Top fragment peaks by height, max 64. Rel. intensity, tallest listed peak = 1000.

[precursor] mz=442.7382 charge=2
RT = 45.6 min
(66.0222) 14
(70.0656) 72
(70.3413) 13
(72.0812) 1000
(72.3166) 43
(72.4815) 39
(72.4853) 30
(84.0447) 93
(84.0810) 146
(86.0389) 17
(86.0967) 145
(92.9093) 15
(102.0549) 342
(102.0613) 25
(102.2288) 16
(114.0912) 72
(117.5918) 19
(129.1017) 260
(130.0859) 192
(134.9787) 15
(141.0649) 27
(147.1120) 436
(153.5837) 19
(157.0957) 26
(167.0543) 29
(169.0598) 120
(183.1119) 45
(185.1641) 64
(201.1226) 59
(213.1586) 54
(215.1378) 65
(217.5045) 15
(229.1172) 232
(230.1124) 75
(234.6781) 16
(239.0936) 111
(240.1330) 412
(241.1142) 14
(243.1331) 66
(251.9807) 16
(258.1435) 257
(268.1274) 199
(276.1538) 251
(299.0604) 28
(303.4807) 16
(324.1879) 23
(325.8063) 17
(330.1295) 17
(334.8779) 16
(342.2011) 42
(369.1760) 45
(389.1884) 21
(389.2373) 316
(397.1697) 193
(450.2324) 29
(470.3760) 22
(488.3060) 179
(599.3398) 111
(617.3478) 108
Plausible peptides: {"(-17.03)-QGVEVLEK": 0.99}
Mods: cyclisation to pyroglutamate on the N-terminus; Theoretical neutral mass: 883.4651 Da; Error: -3.7 ppm; Cleavages seen: 6 of 7; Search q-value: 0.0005; Protein match: D-3-phosphoglycerate dehydrogenase (serA, A0A0K2GHQ9)
Peak annotations: 72.0812: V immonium | 84.0447: a1 | 84.0810: K-NH3 immonium | 86.0967: L/I immonium | 102.0549: E immonium | 129.1017: y1-H2O | 130.0859: y1-NH3 | 141.0649: a2 | 147.1120: y1 | 157.0957: GV internal | 169.0598: b2 | 185.1641: VL-CO internal | 201.1226: VE-CO internal | 213.1586: VL internal | 215.1378: LE-CO internal | 229.1172: VE internal | 240.1330: a3 | 243.1331: LE internal | 258.1435: y2-H2O | 268.1274: b3 | 276.1538: y2 | 324.1879: EVL-H2O internal | 342.2011: EVL internal | 369.1760: a4 | 389.2373: y3 | 397.1697: b4 | 488.3060: y4 | 599.3398: y5-H2O | 617.3478: y5

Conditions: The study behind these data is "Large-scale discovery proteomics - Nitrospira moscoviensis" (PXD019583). The specimen is from Nitrospira moscoviensis. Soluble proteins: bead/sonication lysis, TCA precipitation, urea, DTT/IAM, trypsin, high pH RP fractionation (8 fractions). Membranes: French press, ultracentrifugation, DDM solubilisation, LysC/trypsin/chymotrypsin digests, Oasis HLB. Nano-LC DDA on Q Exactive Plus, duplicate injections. The sample: run type: fraction series; strain: M-1; genome: NZ_CP011801.1; material: cells; medium: NOB mineral salts medium with nitrite; setting: membrane bioreactor, steady state; extract: soluble protein fraction, high pH reversed-phase fractionated; fraction: high pH fraction 1. The digest was prepared with trypsin.